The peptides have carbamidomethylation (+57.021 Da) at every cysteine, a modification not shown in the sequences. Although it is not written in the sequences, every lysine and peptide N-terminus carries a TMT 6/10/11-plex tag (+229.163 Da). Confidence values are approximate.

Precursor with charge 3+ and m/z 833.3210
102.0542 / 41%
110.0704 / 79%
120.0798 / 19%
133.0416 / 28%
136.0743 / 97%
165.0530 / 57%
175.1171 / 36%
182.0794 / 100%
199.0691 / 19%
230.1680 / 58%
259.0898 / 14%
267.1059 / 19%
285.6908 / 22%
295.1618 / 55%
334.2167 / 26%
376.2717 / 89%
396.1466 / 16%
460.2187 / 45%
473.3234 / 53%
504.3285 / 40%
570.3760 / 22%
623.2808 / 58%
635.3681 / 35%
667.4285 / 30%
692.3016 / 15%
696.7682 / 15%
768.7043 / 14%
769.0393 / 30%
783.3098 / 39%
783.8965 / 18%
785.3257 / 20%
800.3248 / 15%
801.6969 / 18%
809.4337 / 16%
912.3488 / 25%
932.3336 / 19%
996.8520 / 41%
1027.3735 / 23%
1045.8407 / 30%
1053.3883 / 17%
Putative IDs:
#1 DDYCEDT[Phospho]NDEEEHEILY	very high
Formula: C98[13C]4H146N22[15N]O46PS; Matched intensity: 57%; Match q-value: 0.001; Protein: Solute carrier family 35 member C2 isoform X7 (slc35h1, A0AC58IIW7); Residues: 346-362; Taxon: Danio rerio
Interpreted peaks:
182.0794 y1+
295.1618 y2+
460.2187 b2+
623.2808 b3+
783.3098 b4+
912.3488 b5+
1027.3735 b6+
1045.8407 b14++
932.3336 b13-H3PO4++
996.8520 b14-H3PO4++
1053.3883 b15-H3PO4++
259.0898 int EE
267.1059 int EH
396.1466 int EEH
102.0542 imm E
110.0704 imm H
133.0416 imm C(cam)
136.0743 imm Y
230.1680 tag ion

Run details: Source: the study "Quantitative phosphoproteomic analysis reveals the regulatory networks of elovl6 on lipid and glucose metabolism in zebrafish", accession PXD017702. Species sampled: Danio rerio. The study asks how loss of the fatty acid elongase elovl6 rewires lipid and glucose metabolism in zebrafish liver. Livers of wild-type and elovl6 knockout fish (three fish pooled per sample, three samples per genotype) were analysed by transcriptomics, TMT proteomics and TMT phosphoproteomics. These runs are high-pH fractions of one TMT-labelled, phosphopeptide-enriched pool holding both genotypes. Experimental condition: material: liver; extract: IMAC phosphopeptide enrichment; tmt mix: wild type and elovl6 knockout livers. Digestion: trypsin. Instrument used: Q Exactive Plus. Fragmentation used: HCD.